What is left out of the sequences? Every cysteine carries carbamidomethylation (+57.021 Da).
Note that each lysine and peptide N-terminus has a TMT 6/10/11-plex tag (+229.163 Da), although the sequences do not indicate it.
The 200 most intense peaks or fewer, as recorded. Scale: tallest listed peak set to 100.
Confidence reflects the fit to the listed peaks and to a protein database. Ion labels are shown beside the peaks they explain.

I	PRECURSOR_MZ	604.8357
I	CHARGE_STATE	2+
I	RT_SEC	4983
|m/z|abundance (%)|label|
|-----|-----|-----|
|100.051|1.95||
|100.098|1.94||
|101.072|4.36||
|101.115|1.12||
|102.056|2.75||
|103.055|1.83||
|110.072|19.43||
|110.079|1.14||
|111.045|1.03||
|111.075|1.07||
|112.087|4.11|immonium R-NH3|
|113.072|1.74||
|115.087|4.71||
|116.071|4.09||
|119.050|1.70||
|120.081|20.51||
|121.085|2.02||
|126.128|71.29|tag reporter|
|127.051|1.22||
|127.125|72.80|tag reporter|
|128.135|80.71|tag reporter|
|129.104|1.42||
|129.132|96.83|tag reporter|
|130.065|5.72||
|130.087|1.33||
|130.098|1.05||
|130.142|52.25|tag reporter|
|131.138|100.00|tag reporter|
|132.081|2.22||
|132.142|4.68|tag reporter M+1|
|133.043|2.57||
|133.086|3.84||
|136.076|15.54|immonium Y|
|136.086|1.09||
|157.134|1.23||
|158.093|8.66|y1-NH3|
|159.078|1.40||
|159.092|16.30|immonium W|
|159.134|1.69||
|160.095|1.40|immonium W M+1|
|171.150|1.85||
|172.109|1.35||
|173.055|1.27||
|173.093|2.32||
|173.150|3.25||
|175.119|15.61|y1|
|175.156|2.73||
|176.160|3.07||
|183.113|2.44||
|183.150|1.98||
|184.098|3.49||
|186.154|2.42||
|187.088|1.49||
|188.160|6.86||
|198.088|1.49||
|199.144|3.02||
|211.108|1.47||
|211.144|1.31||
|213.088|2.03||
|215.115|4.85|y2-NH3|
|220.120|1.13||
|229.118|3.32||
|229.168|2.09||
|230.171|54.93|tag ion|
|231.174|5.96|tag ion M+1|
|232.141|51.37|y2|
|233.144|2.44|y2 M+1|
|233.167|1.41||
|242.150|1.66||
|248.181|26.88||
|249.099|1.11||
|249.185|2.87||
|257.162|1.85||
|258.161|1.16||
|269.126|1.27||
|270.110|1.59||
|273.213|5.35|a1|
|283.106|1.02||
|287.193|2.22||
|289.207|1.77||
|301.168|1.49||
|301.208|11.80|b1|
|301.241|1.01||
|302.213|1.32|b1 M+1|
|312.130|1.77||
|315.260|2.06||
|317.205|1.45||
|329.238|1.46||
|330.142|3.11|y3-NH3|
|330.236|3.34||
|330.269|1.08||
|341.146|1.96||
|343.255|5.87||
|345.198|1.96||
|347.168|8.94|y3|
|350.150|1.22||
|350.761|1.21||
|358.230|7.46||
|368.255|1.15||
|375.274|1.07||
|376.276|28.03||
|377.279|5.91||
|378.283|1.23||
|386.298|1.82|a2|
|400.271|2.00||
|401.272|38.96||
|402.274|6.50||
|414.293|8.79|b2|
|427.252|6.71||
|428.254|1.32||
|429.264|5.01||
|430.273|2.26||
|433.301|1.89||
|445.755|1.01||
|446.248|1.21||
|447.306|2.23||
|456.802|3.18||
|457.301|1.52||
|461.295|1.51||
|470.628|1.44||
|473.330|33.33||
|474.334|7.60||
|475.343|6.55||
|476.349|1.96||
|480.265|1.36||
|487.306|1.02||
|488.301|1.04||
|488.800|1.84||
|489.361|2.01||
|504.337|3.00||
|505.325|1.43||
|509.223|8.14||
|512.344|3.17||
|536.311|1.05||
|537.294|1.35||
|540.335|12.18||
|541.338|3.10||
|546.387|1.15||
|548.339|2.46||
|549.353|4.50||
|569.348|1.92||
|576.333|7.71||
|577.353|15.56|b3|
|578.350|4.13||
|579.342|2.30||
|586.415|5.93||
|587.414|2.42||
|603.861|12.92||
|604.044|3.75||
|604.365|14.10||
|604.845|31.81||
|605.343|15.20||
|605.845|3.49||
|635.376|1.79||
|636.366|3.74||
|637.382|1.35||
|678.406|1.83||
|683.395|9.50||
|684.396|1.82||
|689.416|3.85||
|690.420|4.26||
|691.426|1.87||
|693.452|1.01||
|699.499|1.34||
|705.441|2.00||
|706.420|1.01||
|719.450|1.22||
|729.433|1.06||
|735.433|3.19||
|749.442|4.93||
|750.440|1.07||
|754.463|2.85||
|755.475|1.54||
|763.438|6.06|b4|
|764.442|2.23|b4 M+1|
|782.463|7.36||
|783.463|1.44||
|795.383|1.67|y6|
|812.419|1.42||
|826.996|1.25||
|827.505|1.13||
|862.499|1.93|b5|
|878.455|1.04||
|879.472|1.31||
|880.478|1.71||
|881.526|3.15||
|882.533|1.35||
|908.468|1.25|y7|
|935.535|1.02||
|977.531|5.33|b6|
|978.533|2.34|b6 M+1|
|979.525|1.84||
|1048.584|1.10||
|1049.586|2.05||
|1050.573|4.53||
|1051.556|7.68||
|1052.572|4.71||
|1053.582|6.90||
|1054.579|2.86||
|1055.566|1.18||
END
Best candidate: ALYWVN[Deamidated]GR
Confidence: confident, 99%
Lower-ranked matches: none in contention
Mass error: +1.3 ppm
Matched intensity: 53%
Bond coverage: 7 of 7
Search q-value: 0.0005
Protein match: Apolipoprotein B (APOB, E1BNR0)
Residues: 715-722
Stretches of unproven order: none

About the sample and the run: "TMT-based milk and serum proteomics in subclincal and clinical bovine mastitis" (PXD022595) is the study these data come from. The analysed material came from Bos taurus. Sample details: material: serum. enzyme=trypsin. The spectra were recorded on Q Exactive.